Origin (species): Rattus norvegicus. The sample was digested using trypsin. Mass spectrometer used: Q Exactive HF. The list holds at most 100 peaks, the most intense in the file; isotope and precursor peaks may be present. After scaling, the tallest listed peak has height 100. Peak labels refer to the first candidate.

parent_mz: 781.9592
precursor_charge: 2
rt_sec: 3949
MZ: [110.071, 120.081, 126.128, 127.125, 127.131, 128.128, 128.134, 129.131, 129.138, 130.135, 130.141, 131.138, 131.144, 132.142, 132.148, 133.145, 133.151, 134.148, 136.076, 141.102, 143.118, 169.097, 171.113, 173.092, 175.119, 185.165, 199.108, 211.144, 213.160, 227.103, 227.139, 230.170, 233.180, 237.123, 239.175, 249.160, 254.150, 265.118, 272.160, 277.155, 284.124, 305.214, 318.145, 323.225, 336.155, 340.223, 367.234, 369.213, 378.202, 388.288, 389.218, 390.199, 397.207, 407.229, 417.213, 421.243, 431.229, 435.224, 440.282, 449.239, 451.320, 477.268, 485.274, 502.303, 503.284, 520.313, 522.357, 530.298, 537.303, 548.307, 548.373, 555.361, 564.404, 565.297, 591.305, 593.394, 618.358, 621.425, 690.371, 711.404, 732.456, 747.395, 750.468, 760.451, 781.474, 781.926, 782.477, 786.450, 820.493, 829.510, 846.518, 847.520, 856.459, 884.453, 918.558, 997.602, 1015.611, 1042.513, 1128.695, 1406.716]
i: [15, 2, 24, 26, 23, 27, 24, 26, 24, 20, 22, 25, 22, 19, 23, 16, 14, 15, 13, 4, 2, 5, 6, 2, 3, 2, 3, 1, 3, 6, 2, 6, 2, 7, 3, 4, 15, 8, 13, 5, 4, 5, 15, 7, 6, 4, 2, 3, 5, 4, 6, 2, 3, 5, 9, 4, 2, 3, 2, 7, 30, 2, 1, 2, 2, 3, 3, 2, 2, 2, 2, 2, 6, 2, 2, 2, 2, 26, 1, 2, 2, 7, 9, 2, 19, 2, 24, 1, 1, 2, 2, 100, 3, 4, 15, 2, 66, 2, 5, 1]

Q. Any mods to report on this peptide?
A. Yes, a TMTpro tag on K12.

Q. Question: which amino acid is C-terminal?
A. Lysine, written K.

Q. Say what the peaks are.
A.
| m/z | ion |
|---|---|
| 451.320 | y1 |
| 564.404 | y2 |
| 621.425 | y3 |
| 750.468 | y4 |
| 847.520 | y5 |
| 918.558 | y6 |
| 1015.611 | y7 |
| 1128.695 | y8 |
| 171.113 | b2 |
| 272.160 | b3 |
| 435.224 | b4 |
| 548.307 | b5 |
| 732.456 | y4-H2O |
| 829.510 | y5-H2O |
| 997.602 | y7-H2O |
| 254.150 | b3-H2O |
| 417.213 | b4-H2O |
| 530.298 | b5-H2O |
| 143.118 | a2 |
| 407.229 | a4 |
| 520.313 | a5 |
| 141.102 | internal PA-CO |
| 169.097 | internal PA |
| 173.092 | internal AT |
| 199.108 | internal PE-CO |
| 211.144 | internal LP |
| 227.103 | internal PE |
| 237.123 | internal TY-CO |
| 249.160 | internal YL-CO |
| 265.118 | internal TY |
| 277.155 | internal YL |
| 284.124 | internal PEG |
| 318.145 | internal ATY-H2O |
| 336.155 | internal ATY |
| 378.202 | internal TYL |
| 397.207 | internal PEGL |
| 449.239 | internal ATYL |
| 565.297 | internal PAPEGL |
| 136.076 | Imm-Y |
| 305.214 | tag ion |
| 126.128 | tag reporter |
| 127.125 | tag reporter |
| 127.131 | tag reporter |
| 128.128 | tag reporter |
| 128.134 | tag reporter |
| 129.131 | tag reporter |
| 129.138 | tag reporter |
| 130.135 | tag reporter |
| 130.141 | tag reporter |
| 131.138 | tag reporter |
| 131.144 | tag reporter |
| 132.142 | tag reporter |
| 132.148 | tag reporter |
| 133.145 | tag reporter |
| 133.151 | tag reporter |
| 134.148 | tag reporter |

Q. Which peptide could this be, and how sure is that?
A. VATYLPAPEGLK(+304.21) (very strong, 99%)

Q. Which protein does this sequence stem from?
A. Tenascin (Tnc, A0A8I6ARC1), residues 708 to 719; it is shared, with other genes numbering 1.

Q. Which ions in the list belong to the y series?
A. y1, y2, y3, y4, y5, y6, y7 and y8.

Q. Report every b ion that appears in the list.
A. b2, b3, b4 and b5.